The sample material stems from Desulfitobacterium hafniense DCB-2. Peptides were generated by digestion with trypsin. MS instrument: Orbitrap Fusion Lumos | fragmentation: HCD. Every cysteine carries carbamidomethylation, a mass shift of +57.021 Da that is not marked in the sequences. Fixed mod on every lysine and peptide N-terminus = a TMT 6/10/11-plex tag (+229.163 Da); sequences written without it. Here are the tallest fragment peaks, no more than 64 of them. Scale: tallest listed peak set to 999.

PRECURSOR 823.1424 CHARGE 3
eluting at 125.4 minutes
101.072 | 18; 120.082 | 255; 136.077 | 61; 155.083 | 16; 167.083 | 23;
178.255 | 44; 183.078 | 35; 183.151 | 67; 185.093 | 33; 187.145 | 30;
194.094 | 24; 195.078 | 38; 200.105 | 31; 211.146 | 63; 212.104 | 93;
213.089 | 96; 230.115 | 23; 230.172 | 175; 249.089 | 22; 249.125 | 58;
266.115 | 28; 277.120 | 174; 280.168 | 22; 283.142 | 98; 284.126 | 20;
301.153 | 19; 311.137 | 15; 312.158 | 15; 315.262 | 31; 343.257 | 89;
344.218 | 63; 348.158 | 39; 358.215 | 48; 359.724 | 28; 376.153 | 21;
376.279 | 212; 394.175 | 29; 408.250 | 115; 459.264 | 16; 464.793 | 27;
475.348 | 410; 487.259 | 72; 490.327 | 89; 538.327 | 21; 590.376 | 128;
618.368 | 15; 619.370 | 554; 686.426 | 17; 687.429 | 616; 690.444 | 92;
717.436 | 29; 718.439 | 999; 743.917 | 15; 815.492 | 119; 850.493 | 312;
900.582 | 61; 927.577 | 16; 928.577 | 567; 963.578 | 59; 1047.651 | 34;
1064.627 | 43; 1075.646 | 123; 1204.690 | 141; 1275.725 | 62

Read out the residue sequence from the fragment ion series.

Precursor neutral mass is 2466.405 Da (m/z 823.1424, charge state 3+).

The y ions, taken from the C-terminus, build up from water plus a proton (19.018):
y1 376.279: +357.261 = K(+229.16)
y2 475.348: +99.069 = V
y3 590.376: +115.028 = D
y4 687.429: +97.053 = P
y5 850.493: +163.064 = Y
y6 963.578: +113.085 = L/I
y7 1064.627: +101.049 = T
What is left from the last y ion to MH+: 1402.79 = a gap (residues unknown)

b series | from N-terminus | start H+ (1.007):
b1 343.257: +342.250 = L/I with the terminal +229.16
b2 490.327: +147.070 = F
b3 619.370: +129.043 = E
b4 718.439: +99.069 = V
b5 815.492: +97.053 = P
b6 928.577: +113.085 = L/I
b7 1075.646: +147.069 = F
b8 1204.690: +129.044 = E
b9 1275.725: +71.035 = A

The complement of y 1064.627 lies 128.07 from b 1275.725: Q

The matching peptide is LFEVPIFEAQTIYPDVK; 2466.382 Da is its calculated mass. These steps cannot tell L from I.

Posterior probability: 99%
Ions assigned: Imm-Q = 101.07, Imm-F = 120.08, Imm-Y = 136.08, int(PI-CO) = 183.15, int(PD-CO) = 185.09, int(AQ) = 200.11, int(PI) = 211.15, int(QT-H2O) = 212.10, int(PD) = 213.09, int(QT) = 230.12, whole tag = 230.17, int(FE-CO) = 249.13, int(FE) = 277.12, int(AQT-H2O) = 283.14, int(AQT) = 301.15, int(PDV) = 312.16, a1 = 315.26, b1 = 343.26, y4^2+ = 344.22, int(FEA) = 348.16, int(PIF) = 358.22, int(YPD) = 376.15, y1 = 376.28, y2 = 475.35, int(PIFE) = 487.26, b2 = 490.33, y3 = 590.38, b3 = 619.37, y4 = 687.43, a4 = 690.44, b4 = 718.44, b5 = 815.49, y5 = 850.49, a6 = 900.58, b6 = 928.58, y6 = 963.58, a7 = 1047.65, y7 = 1064.63, b7 = 1075.65, b8 = 1204.69, b9 = 1275.73